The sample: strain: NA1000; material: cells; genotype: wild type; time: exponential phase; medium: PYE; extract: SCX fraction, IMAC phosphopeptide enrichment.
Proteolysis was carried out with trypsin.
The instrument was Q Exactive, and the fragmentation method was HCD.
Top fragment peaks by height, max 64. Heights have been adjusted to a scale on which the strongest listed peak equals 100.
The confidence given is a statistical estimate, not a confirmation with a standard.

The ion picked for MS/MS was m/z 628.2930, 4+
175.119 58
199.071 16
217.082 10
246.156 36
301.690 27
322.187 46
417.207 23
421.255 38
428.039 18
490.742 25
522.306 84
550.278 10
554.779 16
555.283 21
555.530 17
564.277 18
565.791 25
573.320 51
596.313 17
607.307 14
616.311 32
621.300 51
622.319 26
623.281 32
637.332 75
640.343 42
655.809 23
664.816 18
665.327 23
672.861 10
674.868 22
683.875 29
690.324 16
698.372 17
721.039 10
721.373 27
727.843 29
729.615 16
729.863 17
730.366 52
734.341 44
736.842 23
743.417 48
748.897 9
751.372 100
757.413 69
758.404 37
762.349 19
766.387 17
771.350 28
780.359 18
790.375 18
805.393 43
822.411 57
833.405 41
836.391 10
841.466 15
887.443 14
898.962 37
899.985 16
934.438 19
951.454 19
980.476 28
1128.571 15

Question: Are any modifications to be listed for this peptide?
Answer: No, none to report.

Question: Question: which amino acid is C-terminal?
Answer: It is arginine (R).

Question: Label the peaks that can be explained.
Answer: y1 at 175.119 | internal SE-H2O at 199.071 | internal SE at 217.082 | y2 at 322.187 | b8 2+ at 417.207 | y3 at 421.255 | b9 2+ at 490.742 | y4 at 522.306 | b10 2+ at 564.277 | b11 2+ at 621.300 | y5 at 637.332 | b12-H2O 2+ at 655.809 | b12 2+ at 664.816 | b14-H2O 2+ at 727.843 | b7 at 734.341 | b14 2+ at 736.842 | y6 at 751.372 | b15-H2O 2+ at 771.350 | b15 2+ at 780.359 | y7-NH3 at 805.393 | y7 at 822.411 | b8 at 833.405 | y8-NH3 at 934.438 | y8 at 951.454 | b9 at 980.476

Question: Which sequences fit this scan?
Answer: MGGHLTHVFFNSSGSEANDTVFR
Estimated confidence: 99%

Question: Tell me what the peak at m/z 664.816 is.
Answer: m/z 664.816 corresponds to b12 2+, i.e. the first 12 residues (MGGHLTHVFFNS), charge 2+.